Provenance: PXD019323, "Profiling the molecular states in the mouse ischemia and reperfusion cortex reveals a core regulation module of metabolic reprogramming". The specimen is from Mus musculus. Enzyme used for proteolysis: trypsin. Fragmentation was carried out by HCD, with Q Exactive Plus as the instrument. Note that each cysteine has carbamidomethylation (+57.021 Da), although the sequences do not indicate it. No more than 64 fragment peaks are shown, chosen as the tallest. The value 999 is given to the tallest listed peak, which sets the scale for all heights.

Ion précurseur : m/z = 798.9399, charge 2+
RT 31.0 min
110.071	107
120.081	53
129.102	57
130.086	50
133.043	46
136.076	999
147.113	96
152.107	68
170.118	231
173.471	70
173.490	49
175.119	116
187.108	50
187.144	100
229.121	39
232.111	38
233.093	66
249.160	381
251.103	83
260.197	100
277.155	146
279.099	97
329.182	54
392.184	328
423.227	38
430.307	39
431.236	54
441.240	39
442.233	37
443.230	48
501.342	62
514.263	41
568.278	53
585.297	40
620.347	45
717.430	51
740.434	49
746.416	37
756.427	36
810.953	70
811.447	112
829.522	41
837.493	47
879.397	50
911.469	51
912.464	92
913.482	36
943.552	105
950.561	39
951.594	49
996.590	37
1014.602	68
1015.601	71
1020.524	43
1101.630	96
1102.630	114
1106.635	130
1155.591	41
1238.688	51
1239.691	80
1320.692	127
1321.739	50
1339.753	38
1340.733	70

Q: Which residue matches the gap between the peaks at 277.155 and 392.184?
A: The observed gap, 115.029, agrees with the residue mass of aspartate (D), 115.027.

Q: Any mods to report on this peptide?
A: Yes, record hydroxyisobutyrylation on K8.

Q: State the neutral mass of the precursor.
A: The expression (m/z − 1.00728) × 2 evaluates to 1595.865 Da.

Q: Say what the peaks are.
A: y(1) +K 147.113 | y(2) +L 260.197 | y(4) +AV 430.307 | y(5) +A 501.342 | y(7) +NK[hydroxyisobutyryl] 829.522 | y(8) +N 943.552 | y(9) +Y 1106.635 | y(11) +DV 1320.692 | b(2) +YL 277.155 | b(3) +D 392.184 | y(1)-H2O 129.102 | y(1)-NH3 130.086 | a(2) 249.160 | internal-LD 229.121 | internal-NK[hydroxyisobutyryl] 329.182 | internal-NNK[hydroxyisobutyryl]A 514.263 | immonium Y 136.076

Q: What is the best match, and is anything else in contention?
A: YLDVYNNK[hydroxyisobutyryl]AAVLK
Assignment confidence: highly likely, 90%

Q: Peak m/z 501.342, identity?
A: The signal at m/z 501.342 corresponds to y(5), namely the last 5 residues (AAVLK), charge 1+.

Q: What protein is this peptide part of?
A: Protein phosphatase 3 catalytic subunit alpha (Ppp3ca, P63328), residues 311 to 323; number of other genes with the same peptide: 2.

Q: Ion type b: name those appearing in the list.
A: b2 and b3.